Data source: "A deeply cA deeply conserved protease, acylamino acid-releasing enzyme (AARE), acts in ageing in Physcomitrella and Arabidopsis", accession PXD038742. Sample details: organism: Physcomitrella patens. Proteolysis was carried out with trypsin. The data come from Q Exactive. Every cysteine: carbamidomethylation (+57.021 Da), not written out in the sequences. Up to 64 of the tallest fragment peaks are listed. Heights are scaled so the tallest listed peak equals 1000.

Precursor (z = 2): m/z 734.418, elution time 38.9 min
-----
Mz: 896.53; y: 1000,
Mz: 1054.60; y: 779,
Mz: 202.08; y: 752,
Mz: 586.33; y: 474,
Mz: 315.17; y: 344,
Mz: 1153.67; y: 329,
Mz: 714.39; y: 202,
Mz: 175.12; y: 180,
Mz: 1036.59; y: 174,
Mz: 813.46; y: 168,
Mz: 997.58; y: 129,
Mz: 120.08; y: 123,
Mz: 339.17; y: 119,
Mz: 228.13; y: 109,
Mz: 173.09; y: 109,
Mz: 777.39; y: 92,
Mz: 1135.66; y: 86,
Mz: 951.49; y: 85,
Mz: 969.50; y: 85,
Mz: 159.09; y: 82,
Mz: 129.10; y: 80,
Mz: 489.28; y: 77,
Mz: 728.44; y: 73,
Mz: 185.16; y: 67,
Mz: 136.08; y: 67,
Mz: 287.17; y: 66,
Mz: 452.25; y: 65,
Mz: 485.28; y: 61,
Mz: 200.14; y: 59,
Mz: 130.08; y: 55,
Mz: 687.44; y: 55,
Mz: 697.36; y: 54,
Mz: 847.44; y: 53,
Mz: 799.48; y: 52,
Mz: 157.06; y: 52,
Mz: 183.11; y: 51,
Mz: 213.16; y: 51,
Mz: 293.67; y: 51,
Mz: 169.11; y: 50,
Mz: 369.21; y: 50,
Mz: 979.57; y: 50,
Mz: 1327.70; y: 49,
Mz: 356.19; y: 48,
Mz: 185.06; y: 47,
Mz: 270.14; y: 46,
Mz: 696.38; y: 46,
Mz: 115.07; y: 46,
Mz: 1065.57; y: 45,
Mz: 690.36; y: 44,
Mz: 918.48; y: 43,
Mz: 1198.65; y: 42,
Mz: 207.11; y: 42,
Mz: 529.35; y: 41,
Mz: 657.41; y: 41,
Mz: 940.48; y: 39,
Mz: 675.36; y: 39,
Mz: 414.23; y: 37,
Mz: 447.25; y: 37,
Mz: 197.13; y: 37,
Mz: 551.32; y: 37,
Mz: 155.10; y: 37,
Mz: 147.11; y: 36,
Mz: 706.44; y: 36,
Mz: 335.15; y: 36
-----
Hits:
1) SNIVGTPAAQLLQR [99%]
Molecular formula: C63H110N20O20
Monoisotopic mass: 1466.8205 Da
Explained intensity: 59%
Cleavages seen: 10 of 13
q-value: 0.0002
Labelled peaks:
175.12	y1
185.06	b2-NH3
185.16	int. IV-CO
200.14	int. NI-CO
202.08	b2
213.16	int. IV
228.13	int. NI
270.14	int. TPA
287.17	a3
315.17	b3
414.23	b4
529.35	y4
657.41	y5
728.44	y6
799.48	y7
896.53	y8
979.57	y9-H2O
997.58	y9
1036.59	y10-H2O
1054.60	y10
1135.66	y11-H2O
1153.67	y11